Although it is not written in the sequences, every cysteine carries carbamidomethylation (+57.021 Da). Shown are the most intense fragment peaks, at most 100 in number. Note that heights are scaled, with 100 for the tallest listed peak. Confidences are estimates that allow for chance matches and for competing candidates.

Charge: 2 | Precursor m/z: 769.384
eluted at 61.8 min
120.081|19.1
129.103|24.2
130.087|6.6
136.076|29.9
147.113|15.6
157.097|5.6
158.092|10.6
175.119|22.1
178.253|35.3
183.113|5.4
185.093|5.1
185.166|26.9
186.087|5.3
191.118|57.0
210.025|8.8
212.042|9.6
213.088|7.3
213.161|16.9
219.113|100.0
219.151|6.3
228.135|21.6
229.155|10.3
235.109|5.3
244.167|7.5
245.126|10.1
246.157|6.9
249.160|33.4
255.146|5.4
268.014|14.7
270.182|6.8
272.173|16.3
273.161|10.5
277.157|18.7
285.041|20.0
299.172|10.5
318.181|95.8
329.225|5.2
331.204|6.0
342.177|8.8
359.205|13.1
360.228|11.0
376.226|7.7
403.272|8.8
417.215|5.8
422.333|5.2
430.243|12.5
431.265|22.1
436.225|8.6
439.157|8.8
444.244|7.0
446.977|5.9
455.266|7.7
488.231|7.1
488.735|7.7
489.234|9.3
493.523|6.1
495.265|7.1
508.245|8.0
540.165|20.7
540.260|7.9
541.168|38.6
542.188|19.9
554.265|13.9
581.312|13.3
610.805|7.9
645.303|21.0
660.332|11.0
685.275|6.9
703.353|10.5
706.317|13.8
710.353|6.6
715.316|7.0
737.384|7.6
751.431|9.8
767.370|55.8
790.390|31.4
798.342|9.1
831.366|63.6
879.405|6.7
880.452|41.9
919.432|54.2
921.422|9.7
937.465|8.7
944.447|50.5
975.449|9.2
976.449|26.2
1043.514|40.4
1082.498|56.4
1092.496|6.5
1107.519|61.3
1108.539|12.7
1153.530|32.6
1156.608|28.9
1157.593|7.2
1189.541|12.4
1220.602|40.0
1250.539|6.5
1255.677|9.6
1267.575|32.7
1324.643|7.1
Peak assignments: 147.113 y1, 508.245 y4, 645.303 y5, 831.366 y7, 944.447 y8, 1107.519 y9, 554.265 y9(2+), 1220.602 y10, 610.805 y10(2+), 660.332 y11(2+), 219.113 b2, 318.181 b3, 431.265 b4, 129.103 y1-18, 130.087 y1-17, 229.155 y2-17, 444.244 y4-64, 767.370 y7-64, 880.452 y8-64, 1043.514 y9-64, 1156.608 y10-64, 1255.677 y11-64, 191.118 a2, 403.272 a4, 360.228 int. FVL, 376.226 int. VLY, 439.157 int. GEHD, 120.081 imm F, 136.076 imm Y
Call: AFVLYLGEHDM(ox)VK
Posterior probability: 0.90
Theoretical neutral mass: 1536.7647 Da | Share of listed intensity explained: 48% | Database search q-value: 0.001 | Observed mass: 1536.753 Da | Order taken from the database: A1-F2, G7-E8, D10-V12
Probably co-isolated: GVINAYESCIASPR [z=2] - 157.097 b2, 175.119 y1, 270.182 b3, 272.173 y2, 359.205 y3, 430.243 y4, 703.353 y6, 790.390 y7, 919.432 y8, 1082.498 y9, 1153.530 y10, 1267.575 y11

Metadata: Sample source (organism): Moorella thermoacetica ATCC 39073. Sample details: strain: ATCC 39073. Peptides were generated by digestion with trypsin. Which instrument and fragmentation? Orbitrap Fusion Lumos and HCD.